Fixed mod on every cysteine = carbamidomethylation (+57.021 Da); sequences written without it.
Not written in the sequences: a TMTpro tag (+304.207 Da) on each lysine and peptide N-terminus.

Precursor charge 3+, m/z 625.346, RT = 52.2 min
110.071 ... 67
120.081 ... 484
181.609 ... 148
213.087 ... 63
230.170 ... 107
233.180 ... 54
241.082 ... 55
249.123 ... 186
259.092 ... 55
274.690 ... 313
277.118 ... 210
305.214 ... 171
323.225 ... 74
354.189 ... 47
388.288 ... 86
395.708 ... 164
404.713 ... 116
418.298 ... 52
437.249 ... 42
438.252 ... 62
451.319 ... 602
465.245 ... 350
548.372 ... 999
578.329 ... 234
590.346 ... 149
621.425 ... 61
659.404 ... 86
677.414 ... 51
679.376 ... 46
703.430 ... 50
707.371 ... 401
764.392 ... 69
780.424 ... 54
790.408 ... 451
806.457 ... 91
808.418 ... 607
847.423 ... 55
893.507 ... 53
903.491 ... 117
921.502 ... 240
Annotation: 120.08 (F immonium), 241.08 (int(EE-18)), 249.12 (int(FE-28)), 259.09 (int(EE)), 274.69 (y2^2), 277.12 (int(FE)), 305.21 (tag ion), 437.25 (a1), 451.32 (y1), 465.25 (b1), 548.37 (y2), 578.33 (b2), 659.40 (y3-18), 677.41 (y3), 679.38 (a3), 707.37 (b3), 780.42 (a4), 790.41 (b4-18), 806.46 (y4), 808.42 (b4), 893.51 (a5), 903.49 (b5-18), 921.50 (b5)
First choice: CLETIFEEPK (99%)
PTMs: only the fixed ones
Chemical formula: C72[13C]14H138N14[15N]4O25S
Intensity explained: 81%
Backbone bonds with an ion: 9 of 9
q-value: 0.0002
Species: Homo sapiens
Neutral mass: 1873.016 Da

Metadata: Sample source (organism): Homo sapiens. The study asks why Merkel cell carcinoma cells are sensitive to PRMT5 inhibition. Cells were treated with a PRMT5 inhibitor for 4, 8 or 12 days and profiled by multiplexed TMT proteomics, alongside CRISPR screening and transcriptome analysis of detained intron splicing. Experimental condition: material: Merkel cell carcinoma cells. Enzyme: trypsin. The measurements used Orbitrap Eclipse as the mass spectrometer and HCD for fragmentation.